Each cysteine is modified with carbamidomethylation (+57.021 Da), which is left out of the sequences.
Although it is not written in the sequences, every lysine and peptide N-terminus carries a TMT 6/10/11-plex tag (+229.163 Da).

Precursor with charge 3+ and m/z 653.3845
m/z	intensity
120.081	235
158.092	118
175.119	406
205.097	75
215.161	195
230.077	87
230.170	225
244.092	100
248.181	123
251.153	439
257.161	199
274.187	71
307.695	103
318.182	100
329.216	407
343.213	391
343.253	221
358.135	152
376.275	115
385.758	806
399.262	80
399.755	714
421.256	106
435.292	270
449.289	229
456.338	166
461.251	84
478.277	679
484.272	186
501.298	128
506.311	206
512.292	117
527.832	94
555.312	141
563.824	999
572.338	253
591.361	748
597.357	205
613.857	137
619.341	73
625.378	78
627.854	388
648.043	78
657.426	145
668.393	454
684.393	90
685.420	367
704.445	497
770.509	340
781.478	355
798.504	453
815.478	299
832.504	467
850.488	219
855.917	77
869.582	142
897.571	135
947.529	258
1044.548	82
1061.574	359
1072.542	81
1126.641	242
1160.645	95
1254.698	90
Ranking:
* RDLALVNDQLLGFVR (99%)
Mods: only the fixed ones | Molecular formula: C85[13C]4H149N24[15N]O24 | Theoretical neutral mass: 1957.1312 Da | Mass error: +0.2 ppm | Matched intensity: 78% | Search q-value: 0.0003 | Organism: Homo sapiens | Measured neutral mass: 1957.132 Da
Ion assignments: 563.82 b8^2; 591.36 y5; 399.76 b5^2; 478.28 y4; 704.45 y6; 832.50 y7; 668.39 b4-NH3; 798.50 b5; 251.15 b2^2; 175.12 y1; 343.21 b4^2; 627.85 b9^2; 685.42 b4; 1061.57 y9; 781.48 b5-NH3; 770.51 a5; 815.48 y7-NH3; 947.53 y8; 1126.64 b8; 120.08 immonium F; 449.29 b6^2; 230.17 tag ion; 506.31 b7^2; 597.36 b3-NH3; 257.16 y2-NH3; 484.27 b2-NH3; 358.14 internal NDQ; 657.43 a4; 869.58 a6; 555.31 b8-NH3^2; 897.57 b6; 501.30 b2; 158.09 y1-NH3; 421.26 y3; 307.70 b3^2; 318.18 internal LGF; 244.09 internal DQ; 1160.65 y10; 1254.70 b9; 684.39 b10^2; 230.08 internal ND; 461.25 y4-NH3; 1044.55 y9-NH3; 205.10 internal GF; 619.34 b9-NH3^2; 274.19 y2

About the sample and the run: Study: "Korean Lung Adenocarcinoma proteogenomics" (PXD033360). The specimen is from Homo sapiens. Recorded for this sample: material: lung tissue; clinical group: never-smoker lung adenocarcinoma without EGFR or ALK alteration; extract: tryptic peptides, high-pH reversed-phase fraction, global proteome; fraction: 11. The sample was digested using trypsin. Instrument used: Q Exactive. Fragmentation used: HCD.